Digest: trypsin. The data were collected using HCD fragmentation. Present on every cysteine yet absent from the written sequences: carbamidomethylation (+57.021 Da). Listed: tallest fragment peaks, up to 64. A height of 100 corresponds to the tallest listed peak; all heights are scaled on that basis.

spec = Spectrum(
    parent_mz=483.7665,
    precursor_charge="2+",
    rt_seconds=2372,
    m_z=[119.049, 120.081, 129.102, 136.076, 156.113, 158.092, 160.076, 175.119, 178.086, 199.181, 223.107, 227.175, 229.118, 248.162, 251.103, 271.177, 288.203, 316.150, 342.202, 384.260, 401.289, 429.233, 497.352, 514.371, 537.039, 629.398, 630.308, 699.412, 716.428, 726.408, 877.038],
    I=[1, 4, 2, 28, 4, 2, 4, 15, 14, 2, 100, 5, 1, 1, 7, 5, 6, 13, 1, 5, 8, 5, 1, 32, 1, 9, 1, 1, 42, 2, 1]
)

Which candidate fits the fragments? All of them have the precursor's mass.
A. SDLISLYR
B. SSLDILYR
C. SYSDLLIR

Final answer: C, SYSDLLIR. Matched b and y ions: 3 for A, 1 for B and 7 for C.

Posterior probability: 99%
Matched peaks: {"136.076": "Y immonium", "158.092": "y1-NH3", "175.119": "y1", "199.181": "LL-CO internal", "223.107": "a2", "227.175": "LL internal", "229.118": "DL internal", "251.103": "b2", "271.177": "y2-NH3", "288.203": "y2", "316.150": "SDL internal", "342.202": "DLL internal", "384.260": "y3-NH3", "401.289": "y3", "429.233": "SDLL internal", "514.371": "y4", "629.398": "y5", "716.428": "y6"}